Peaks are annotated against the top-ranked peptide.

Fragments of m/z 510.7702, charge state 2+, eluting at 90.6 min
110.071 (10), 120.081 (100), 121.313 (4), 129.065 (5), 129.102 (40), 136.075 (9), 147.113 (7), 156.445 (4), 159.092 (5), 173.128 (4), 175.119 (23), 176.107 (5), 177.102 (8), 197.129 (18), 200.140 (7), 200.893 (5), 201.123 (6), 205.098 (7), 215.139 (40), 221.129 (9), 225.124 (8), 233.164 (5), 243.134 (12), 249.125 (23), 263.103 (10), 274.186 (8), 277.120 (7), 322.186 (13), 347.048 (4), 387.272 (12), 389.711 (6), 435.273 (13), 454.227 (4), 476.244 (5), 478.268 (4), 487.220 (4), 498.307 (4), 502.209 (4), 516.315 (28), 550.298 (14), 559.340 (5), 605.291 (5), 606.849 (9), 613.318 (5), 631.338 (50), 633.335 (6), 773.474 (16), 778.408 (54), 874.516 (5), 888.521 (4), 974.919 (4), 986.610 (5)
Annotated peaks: 175.119 y1, 274.186 y2, 387.272 y3, 516.315 y4, 631.338 y5, 778.408 y6, 389.711 y6++, 243.134 b2, 498.307 y4-H2O, 225.124 b2-H2O, 487.220 b4-H2O, 215.139 a2, 263.103 internal FD, 120.081 F immonium
Putative IDs:
- ELFDELVR: 99%
PTMs: none | Molecular formula: C46H73N11O15 | Mass error: -2.9 ppm | Share of listed intensity explained: 54% | Backbone bonds with an ion: 6 of 7 | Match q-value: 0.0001

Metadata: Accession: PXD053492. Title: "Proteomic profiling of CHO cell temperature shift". The sample was prepared from Cricetulus griseus. Recorded for this sample: strain: CHO-K1 (monoclonal antibody producing); material: cells; medium: SFM-II; treatment: 37 °C (no shift). The protease used was trypsin. Run on Orbitrap Eclipse, fragmented with HCD.